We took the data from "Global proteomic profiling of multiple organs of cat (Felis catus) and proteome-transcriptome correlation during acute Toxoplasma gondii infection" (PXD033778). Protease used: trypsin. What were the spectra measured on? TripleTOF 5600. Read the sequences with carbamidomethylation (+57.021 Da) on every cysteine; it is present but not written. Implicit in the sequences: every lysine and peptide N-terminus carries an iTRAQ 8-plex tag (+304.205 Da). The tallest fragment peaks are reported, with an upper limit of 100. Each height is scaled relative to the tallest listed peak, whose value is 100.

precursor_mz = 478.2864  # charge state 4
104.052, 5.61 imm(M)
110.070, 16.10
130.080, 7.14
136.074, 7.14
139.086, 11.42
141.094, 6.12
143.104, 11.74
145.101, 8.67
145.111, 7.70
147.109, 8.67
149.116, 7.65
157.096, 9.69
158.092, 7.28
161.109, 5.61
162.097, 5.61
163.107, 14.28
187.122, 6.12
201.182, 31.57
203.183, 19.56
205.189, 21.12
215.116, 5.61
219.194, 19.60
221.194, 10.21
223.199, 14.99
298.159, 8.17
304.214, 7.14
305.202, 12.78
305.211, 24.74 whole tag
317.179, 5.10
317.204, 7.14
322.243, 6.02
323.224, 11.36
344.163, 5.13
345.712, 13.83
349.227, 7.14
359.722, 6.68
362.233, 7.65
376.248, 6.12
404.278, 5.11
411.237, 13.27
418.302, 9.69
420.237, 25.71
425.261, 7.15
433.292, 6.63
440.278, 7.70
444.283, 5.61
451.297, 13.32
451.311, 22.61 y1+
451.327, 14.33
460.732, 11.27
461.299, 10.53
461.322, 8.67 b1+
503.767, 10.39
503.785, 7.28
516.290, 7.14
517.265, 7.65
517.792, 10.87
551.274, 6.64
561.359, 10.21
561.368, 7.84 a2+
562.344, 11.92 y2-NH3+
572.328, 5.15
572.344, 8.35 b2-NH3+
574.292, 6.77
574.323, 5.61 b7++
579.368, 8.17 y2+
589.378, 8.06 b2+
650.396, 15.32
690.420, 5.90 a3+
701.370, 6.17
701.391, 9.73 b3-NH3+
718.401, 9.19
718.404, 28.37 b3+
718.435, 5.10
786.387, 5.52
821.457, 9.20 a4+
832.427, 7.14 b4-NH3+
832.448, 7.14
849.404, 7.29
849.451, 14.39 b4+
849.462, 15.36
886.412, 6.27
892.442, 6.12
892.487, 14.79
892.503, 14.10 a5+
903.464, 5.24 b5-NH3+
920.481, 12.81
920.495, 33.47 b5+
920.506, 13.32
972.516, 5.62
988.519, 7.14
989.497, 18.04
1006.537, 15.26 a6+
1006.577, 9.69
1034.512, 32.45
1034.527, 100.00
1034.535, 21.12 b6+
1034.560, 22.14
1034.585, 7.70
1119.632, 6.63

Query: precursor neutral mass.
1909.116 Da; that is (m/z − 1.00728) times 4.

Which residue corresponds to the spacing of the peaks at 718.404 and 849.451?
The gap equals 131.047 and corresponds to methionine (M), which has a residue mass of 131.040.

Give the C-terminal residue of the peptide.
K = lysine.

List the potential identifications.
RQEMANILAQK (prob. 0.90)

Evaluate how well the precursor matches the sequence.
Calc. m/z 478.2830, error +7.1 ppm.

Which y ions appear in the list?
y1 and y2.